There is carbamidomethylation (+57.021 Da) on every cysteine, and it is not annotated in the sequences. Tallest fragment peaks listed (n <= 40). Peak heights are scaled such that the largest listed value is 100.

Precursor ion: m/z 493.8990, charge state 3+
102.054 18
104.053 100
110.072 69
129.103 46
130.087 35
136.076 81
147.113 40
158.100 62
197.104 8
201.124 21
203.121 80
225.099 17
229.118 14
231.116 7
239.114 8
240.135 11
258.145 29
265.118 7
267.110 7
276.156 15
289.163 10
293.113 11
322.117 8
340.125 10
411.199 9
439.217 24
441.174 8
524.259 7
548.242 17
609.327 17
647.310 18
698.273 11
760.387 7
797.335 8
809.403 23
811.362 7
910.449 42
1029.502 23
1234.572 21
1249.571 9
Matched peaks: 147.11 -> y1 +K | 276.16 -> y2 +E | 439.22 -> y3 +Y | 609.33 -> y5 +GL | 809.40 -> y7 +AE | 910.45 -> y8 +T | 524.26 -> y9 2+ +H | 1249.57 -> y11 +DS | 231.12 -> b2 +MV | 129.10 -> y1-H2O | 130.09 -> y1-NH3 | 258.15 -> y2-H2O | 1029.50 -> y9-H2O | 203.12 -> a2 | 197.10 -> internal SH-CO | 225.10 -> internal SH | 239.11 -> internal HT | 265.12 -> internal YE-CO | 293.11 -> internal YE | 322.12 -> internal DSH-H2O | 340.13 -> internal DSH | 441.17 -> internal DSHT | 102.05 -> E immonium | 104.05 -> M immonium | 110.07 -> H immonium | 136.08 -> Y immonium
Hits: {"MVDSHTAEGLYEK": 0.99}
Formula: C63H98N16O23S
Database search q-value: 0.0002
Protein match: Glycine reductase complex protein GrdC (grdC, S6A7X5)
Observed mass: 1478.675 Da

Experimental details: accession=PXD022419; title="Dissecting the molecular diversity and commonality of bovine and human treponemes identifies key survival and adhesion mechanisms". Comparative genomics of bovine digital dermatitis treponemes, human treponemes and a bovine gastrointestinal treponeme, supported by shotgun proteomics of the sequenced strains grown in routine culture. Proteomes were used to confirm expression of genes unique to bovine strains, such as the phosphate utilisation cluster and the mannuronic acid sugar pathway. Conditions of this sample: organism: Treponema pedis; material: cell pellet. For digestion, trypsin was used. Run on Q Exactive.